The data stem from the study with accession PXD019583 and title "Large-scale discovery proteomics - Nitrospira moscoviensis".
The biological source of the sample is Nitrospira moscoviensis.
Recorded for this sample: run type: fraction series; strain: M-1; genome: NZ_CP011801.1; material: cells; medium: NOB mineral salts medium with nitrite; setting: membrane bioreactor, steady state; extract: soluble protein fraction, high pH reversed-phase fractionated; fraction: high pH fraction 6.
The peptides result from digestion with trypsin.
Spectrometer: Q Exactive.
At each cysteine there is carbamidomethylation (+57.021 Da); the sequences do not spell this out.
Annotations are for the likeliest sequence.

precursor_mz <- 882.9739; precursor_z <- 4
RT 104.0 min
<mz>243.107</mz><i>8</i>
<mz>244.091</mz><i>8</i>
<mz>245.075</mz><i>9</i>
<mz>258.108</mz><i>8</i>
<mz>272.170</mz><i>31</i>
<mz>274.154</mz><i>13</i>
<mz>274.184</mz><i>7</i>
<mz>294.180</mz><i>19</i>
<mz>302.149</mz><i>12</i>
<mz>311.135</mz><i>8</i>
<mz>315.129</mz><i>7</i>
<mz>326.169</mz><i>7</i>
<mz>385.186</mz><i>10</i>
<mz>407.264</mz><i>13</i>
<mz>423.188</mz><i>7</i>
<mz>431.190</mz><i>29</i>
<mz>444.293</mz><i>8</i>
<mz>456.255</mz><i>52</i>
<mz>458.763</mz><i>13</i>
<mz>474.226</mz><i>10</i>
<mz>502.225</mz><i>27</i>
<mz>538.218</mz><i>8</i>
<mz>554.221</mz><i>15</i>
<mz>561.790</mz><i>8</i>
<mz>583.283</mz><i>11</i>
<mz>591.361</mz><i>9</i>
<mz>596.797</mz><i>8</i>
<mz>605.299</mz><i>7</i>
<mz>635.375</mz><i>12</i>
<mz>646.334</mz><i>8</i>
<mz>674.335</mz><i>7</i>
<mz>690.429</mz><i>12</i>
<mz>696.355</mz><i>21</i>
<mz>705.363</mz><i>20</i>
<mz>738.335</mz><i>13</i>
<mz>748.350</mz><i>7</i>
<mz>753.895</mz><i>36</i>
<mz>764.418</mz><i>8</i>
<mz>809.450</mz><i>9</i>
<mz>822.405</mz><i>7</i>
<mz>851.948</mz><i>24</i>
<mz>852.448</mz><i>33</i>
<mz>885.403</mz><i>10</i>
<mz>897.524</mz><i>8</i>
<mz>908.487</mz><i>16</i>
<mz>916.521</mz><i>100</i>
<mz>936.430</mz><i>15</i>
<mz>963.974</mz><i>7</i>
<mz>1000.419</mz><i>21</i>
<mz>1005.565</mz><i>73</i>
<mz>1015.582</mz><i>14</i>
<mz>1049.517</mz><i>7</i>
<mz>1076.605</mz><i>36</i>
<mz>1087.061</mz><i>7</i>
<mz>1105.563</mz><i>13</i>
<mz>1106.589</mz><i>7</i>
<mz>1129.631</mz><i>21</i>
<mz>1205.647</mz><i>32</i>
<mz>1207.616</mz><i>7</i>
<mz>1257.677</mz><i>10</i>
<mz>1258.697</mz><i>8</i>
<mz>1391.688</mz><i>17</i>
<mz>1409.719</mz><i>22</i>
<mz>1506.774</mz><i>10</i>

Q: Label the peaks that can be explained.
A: 274.184 = y(2), 444.293 = y(4), 591.361 = y(5), 690.429 = y(6), 916.521 = y(8), 458.763 = y(8)++, 1015.582 = y(9), 1129.631 = y(10), 1257.677 = y(11), 456.255 = b(4), 561.790 = b(10)++, 605.299 = b(11)++, 1409.719 = b(13), 705.363 = b(13)++, 1506.774 = b(14), 753.895 = b(14)++, 851.948 = b(16)++, 908.487 = b(17)++, 1087.061 = b(20)++, 1105.563 = b(10)-NH3, 596.797 = b(11)-NH3++, 646.334 = b(12)-NH3++, 1391.688 = b(13)-H2O, 696.355 = b(13)-H2O++, 243.107 = int(QN), 245.075 = int(DE), 294.180 = int(PPV), 326.169 = int(VPE), 407.264 = int(PPVI), 635.375 = int(PPVILD), 852.448 = b(16)++ iso1

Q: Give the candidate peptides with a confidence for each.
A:
#1 LRADPHGFLDSVTPPVILDEVQNVPEVFGLVR - 0.99

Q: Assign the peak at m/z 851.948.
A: For m/z 851.948, the assignment is b(16)++: the first 16 residues (LRADPHGFLDSVTPPV), charge 2+.

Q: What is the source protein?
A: ATPase (AAA+ superfamily) (NITMOv2_3901, A0A0K2GH46), residues 57 to 88.